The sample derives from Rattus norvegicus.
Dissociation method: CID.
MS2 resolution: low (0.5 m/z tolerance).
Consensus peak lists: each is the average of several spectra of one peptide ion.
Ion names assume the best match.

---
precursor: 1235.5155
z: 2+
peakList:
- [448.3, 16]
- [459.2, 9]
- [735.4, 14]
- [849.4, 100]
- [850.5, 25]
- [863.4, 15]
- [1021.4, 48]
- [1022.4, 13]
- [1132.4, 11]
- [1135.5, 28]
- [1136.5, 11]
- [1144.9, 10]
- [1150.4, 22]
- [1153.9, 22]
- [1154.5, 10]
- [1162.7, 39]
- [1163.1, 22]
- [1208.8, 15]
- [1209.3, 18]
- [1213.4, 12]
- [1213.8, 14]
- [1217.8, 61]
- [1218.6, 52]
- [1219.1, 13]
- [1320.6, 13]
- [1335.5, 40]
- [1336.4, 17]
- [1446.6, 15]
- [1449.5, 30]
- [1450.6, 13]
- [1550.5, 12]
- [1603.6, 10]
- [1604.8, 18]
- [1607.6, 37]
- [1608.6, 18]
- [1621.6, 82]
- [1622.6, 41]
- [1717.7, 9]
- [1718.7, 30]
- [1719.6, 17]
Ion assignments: 448.3 y4, 459.2 b4, 735.4 b6, 849.4 y8, 850.5 y8 M+1, 863.4 b7, 1021.4 y10, 1022.4 y10 M+1, 1132.4 y11-H2O, 1135.5 b10, 1136.5 b10 M+1, 1150.4 y11, 1162.7 b22++, 1320.6 b12, 1335.5 y13, 1336.4 y13 M+1, 1446.6 y14-NH3, 1449.5 b13, 1450.6 b13 M+1, 1550.5 y15, 1603.6 b15-H2O, 1607.6 y16, 1608.6 y16 M+1, 1621.6 b15, 1622.6 b15 M+1, 1717.7 y17-H2O, 1718.7 y17-NH3, 1719.6 y17-NH3 M+1
Likeliest peptide: TKNDFEQGSQGQEGDSNAEGEDK
Reliability: 0.90
Matched intensity: 73%
Protein match: SPARC-like protein 1 (Sparcl1, P24054)
Stretches of unproven order: T1-D4, F5-E6, S9-Q10, G11-Q12, G14-D15, S16-E19, G20-D22